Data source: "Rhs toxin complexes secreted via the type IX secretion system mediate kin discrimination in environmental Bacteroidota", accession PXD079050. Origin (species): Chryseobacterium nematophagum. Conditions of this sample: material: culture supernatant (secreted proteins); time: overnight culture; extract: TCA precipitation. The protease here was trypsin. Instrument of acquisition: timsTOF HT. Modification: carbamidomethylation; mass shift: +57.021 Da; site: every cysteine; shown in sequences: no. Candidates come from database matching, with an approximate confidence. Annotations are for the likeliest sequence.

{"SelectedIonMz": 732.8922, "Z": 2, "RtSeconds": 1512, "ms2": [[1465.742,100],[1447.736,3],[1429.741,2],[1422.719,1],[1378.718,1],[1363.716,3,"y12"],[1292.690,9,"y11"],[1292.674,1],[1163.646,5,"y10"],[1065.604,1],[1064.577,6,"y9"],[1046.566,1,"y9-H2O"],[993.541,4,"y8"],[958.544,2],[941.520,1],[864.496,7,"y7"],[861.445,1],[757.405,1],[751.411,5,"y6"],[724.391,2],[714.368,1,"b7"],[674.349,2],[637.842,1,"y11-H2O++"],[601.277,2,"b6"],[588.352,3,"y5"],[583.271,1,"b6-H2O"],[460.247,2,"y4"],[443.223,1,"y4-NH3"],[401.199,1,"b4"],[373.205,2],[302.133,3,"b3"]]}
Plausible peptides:
* TAEVAELYKQQGK (99%)
Formula: C64H105N17O22 | Error: +5.3 ppm | Explained intensity: 32% | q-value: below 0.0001 | Protein match: Adenylate kinase (adk, A0A3M7L7U9) | Taxon: Chryseobacterium nematophagum